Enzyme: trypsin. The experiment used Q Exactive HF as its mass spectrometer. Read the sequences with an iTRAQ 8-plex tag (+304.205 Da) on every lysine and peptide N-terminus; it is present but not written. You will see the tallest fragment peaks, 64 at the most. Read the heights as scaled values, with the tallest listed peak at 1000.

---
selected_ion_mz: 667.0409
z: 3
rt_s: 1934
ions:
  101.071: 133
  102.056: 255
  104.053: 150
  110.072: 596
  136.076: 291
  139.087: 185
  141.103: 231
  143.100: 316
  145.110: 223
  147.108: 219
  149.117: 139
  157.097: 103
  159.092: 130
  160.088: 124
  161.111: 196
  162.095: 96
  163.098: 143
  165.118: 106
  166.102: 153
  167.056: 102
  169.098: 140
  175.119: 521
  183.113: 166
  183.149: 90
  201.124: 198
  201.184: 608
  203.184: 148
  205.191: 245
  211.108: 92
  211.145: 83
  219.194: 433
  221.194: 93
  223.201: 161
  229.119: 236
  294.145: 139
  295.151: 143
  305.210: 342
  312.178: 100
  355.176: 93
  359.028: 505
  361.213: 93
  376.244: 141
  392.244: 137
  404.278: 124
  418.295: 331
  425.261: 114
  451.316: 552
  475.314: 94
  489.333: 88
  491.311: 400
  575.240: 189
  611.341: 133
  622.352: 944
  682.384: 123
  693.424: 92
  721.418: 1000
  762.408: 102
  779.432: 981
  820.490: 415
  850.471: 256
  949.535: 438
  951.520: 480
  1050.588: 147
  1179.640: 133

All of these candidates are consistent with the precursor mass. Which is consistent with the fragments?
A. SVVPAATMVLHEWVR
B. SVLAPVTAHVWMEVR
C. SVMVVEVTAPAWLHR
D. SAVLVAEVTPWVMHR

Select C (SVMVVEVTAPAWLHR).

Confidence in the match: 0.99
Peak identities: 175.119 y_1 +R, 312.178 y_2 +H, 425.261 y_3 +L, 611.341 y_4 +W, 682.384 y_5 +A, 779.432 y_6 +P, 850.471 y_7 +A, 951.520 y_8 +T, 1050.588 y_9 +V, 1179.640 y_10 +E, 392.244 b_1 +S, 491.311 b_2 +V, 622.352 b_3 +M, 721.418 b_4 +V, 820.490 b_5 +V, 949.535 b_6 +E, 295.151 y_2-17, 762.408 y_6-17, 693.424 a_4, 141.103 int(AP-28), 169.098 int(AP), 183.113 int(VT-18), 201.124 int(VT), 211.108 int(VE-18), 229.119 int(VE), 355.176 int(PAW), 102.056 imm E, 104.053 imm M, 110.072 imm H, 159.092 imm W, 305.210 cleaved tag